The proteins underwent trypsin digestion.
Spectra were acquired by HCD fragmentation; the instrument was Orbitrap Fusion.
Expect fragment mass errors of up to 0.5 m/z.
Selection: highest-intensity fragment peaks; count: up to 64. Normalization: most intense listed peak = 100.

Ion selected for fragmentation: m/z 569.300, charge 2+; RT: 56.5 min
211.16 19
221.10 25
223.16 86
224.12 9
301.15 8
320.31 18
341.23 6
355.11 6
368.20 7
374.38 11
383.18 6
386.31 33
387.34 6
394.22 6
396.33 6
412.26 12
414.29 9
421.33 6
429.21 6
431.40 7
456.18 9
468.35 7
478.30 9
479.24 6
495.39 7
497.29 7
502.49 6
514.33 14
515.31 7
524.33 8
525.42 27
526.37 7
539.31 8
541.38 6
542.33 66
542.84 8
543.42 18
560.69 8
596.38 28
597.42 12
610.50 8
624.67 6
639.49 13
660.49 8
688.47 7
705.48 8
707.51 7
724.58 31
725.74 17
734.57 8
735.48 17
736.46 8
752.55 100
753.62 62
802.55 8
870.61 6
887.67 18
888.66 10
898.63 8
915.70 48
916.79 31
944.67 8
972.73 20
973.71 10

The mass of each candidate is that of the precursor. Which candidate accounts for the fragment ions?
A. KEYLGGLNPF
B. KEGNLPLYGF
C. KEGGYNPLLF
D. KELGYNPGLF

B

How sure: secure, 99%
Marked peaks: 223.16: y2 | 320.31: b6(2+) | 386.31: y3 | 387.34: y3 M+1 | 412.26: b4-NH3 | 429.21: b4 | 524.33: b5-H2O | 525.42: b5-NH3 | 526.37: b5-NH3 M+1 | 542.33: b5 | 596.38: y5 | 597.42: y5 M+1 | 639.49: b6 | 734.57: b7-H2O | 735.48: b7-NH3 | 736.46: b7-NH3 M+1 | 752.55: b7 | 753.62: b7 M+1 | 898.63: b8-NH3 | 915.70: b8 | 916.79: b8 M+1 | 944.67: a9 | 972.73: b9 | 973.71: b9 M+1